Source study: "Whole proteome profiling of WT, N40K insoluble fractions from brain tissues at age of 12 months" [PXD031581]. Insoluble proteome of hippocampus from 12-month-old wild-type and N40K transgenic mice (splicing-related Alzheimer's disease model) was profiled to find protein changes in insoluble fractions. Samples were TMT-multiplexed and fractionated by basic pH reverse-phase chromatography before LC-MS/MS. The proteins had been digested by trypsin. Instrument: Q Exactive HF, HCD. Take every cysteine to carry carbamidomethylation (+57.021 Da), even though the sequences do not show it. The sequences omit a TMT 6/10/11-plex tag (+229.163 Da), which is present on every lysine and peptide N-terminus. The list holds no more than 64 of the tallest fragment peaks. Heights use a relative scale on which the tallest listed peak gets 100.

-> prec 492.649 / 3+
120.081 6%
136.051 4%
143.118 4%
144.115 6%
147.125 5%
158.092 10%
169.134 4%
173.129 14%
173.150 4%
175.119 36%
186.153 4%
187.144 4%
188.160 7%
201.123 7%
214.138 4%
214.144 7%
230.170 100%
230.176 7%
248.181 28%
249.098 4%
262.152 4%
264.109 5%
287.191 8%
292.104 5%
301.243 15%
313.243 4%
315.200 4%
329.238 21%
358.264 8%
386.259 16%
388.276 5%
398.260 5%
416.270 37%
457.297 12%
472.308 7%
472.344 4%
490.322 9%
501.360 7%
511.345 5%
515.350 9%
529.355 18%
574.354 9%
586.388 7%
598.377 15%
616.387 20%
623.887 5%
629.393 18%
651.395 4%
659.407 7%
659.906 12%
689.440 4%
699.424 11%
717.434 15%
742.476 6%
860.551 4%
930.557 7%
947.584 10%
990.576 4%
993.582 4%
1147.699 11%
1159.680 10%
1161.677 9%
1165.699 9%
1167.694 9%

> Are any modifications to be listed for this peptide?
No modifications to list.

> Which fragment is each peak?
175.119 (y1 +R), 860.551 (y5), 947.584 (y6 +S), 1147.699 (y8 +SI), 574.354 (y8++), 329.238 (b1 +V), 416.270 (b2 +S), 529.355 (b3 +I), 616.387 (b4 +S), 717.434 (b5 +T), 158.092 (y1-NH3), 515.350 (y2-NH3), 629.393 (y3-NH3), 315.200 (y3-NH3++), 742.476 (y4-NH3), 930.557 (y6-NH3), 398.260 (b2-H2O), 511.345 (b3-H2O), 598.377 (b4-H2O), 699.424 (b5-H2O), 301.243 (a1), 388.276 (a2), 501.360 (a3), 689.440 (a5), 173.129 (internal-SI-CO), 201.123 (internal-SI), 472.308 (internal-NK), 230.170 (intact tag)

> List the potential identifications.
1) VSISTLNKR: firm